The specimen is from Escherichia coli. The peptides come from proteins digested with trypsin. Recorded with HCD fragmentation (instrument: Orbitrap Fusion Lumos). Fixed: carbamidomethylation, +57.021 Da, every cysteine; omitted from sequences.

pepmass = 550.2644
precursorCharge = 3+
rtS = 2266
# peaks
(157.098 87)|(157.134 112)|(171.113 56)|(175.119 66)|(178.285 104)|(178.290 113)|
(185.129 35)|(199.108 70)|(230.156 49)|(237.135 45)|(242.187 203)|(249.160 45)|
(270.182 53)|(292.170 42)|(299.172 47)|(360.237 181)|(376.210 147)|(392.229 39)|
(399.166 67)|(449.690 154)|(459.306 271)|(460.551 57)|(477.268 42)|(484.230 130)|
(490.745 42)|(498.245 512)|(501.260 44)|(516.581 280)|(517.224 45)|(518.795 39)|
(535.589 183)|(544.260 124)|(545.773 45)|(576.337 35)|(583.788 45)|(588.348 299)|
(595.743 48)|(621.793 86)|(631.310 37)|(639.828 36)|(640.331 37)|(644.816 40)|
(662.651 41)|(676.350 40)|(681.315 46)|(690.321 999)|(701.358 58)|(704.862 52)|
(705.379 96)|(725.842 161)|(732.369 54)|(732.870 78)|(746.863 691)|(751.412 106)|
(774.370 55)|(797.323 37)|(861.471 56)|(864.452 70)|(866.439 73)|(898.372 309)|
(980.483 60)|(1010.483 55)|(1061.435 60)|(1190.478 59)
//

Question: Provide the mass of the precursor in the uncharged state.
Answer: Evaluating 3 × (m/z − 1.00728) gives 1647.771 Da.

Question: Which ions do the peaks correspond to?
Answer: y1 = 175.119, y3 = 360.237, y4 = 459.306, y4++ = 230.156, y5 = 588.348, y6 = 751.412, y6++ = 376.210, y7 = 866.439, y8 = 980.483, y8++ = 490.745, y10++ = 621.793, y11++ = 690.321, y11+++ = 460.551, y12++ = 725.842, y12+++ = 484.230, y13++ = 774.370, y13+++ = 516.581, b2 = 199.108, b8 = 898.372, b8++ = 449.690, b9 = 1061.435, b10 = 1190.478, b10++ = 595.743, y11-H2O++ = 681.315, a2 = 171.113, prec-H2O+++ = 544.260, internal VG = 157.098

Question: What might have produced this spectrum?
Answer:
1. TPAHDFNDYEVGKR	confident